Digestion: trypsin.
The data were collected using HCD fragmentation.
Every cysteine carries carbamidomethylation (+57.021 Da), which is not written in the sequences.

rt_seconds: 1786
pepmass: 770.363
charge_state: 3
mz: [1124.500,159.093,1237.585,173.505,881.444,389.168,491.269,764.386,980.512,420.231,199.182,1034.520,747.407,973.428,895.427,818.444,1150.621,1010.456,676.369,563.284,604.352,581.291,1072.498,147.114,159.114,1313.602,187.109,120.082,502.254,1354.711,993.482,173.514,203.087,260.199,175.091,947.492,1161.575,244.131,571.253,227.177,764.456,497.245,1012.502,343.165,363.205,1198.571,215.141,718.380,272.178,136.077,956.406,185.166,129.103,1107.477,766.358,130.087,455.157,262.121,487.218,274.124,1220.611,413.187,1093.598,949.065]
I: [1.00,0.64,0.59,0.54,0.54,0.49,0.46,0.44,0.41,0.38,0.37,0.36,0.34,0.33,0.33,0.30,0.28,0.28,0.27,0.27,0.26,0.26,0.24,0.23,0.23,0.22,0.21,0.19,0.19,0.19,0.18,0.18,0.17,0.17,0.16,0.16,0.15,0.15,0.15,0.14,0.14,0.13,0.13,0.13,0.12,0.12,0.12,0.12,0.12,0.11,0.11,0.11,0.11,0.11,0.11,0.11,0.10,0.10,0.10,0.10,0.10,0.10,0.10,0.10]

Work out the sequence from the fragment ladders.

The precursor m/z of 770.363 at charge 3+ translates to a neutral mass of 2308.067 Da.

Reading the y ions from the C-terminus, with water plus a proton (19.018) as the start:
y1 147.114: +128.096 = K
y2 260.199: +113.085 = L/I
y3 420.231: +160.032 = C(+57.02)
y4 491.269: +71.038 = A
y5 604.352: +113.083 = L/I
y6 764.386: +160.034 = C(+57.02)
y7 895.427: +131.041 = M
y8 1010.456: +115.029 = D
y9 1124.500: +114.044 = N
y10 1237.585: +113.085 = L/I
Step from the final y ion to the whole peptide (MH+): 1071.49 = an unread stretch

From a start of one proton (1.007), the b ions read from the N-terminal end:
b2 203.087: +202.080 = a gap that could be A + M, or T + T
b3 389.168: +186.081 = W
b4 502.254: +113.086 = L/I
b? 973.428: +471.174 = an unread stretch
b? 1072.498: +99.070 = V

Reading, N- to C-terminus: {202.080}WL{471.174}VLNDMCLACLK (unresolved stretches are given as masses). Mass does not tell L from I, so L stands for either.

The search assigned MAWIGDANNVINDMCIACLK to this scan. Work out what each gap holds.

MA accounts for the 202.080 gap (calc. 202.078).
GDANN accounts for the 471.174 gap (calc. 471.171).
The peptide's calculated mass is 2308.047 Da.

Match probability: 99%
Ions assigned:
mz,ion
1124.500,y9
159.093,imm(W)
1237.585,y10
389.168,b3
491.269,y4
764.386,y6
420.231,y3
973.428,b9
895.427,y7
1010.456,y8
604.352,y5
1072.498,b10
147.114,y1
502.254,b4
203.087,b2
260.199,y2
175.091,a2
343.165,int(IND)
956.406,b9-NH3
129.103,y1-H2O
1107.477,y9-NH3
130.087,y1-NH3
274.124,int(CI)